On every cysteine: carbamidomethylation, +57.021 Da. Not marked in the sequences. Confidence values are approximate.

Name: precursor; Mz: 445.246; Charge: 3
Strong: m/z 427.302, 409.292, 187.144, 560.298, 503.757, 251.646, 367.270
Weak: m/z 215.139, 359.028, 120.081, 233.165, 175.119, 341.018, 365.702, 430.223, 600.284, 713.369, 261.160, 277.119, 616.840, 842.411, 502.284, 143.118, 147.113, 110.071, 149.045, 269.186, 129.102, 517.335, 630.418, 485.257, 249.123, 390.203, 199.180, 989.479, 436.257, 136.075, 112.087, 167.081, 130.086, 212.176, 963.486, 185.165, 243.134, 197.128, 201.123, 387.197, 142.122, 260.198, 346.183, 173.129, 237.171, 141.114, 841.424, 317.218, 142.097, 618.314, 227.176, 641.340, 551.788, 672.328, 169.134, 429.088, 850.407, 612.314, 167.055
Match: TLLFEIN[Deamidated]GNRR 99%
Mods: deamidation on N7
Elemental formula: C58H96N18O18
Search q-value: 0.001
Protein: Pyruvate carboxylase (GQ588_04750, A0A857DFD8)
Location: 1039-1049
Species: Dehalobacter restrictus
Order not fixed by the main ion series: I6-N7, G8-R10
Peak annotations: 112.087 = immonium R-17; 120.081 = immonium F; 175.119 = y1; 187.144 = a2; 197.128 = b2-18; 199.180 = internal LL-28; 215.139 = b2; 227.176 = internal LL; 233.165 = internal LF-28; 243.134 = y4-17(2+); 249.123 = internal FE-28; 251.646 = y4(2+); 261.160 = internal LF; 277.119 = internal FE; 365.702 = y6(2+); 390.203 = internal LFE; 430.223 = y7(2+); 485.257 = y4-17; 502.284 = y4; 503.757 = y8(2+); 551.788 = y9-17(2+); 560.298 = y9(2+); 600.284 = y5-17; 616.840 = y10(2+); 713.369 = y6-17; 841.424 = y7-18; 842.411 = y7-17; 989.479 = y8-17

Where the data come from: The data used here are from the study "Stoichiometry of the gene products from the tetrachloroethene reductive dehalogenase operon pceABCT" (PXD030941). The sample under study is from Dehalobacter restrictus. The sample was digested using trypsin. The mass spectrometer used was Orbitrap Exploris 480, with HCD as the fragmentation method.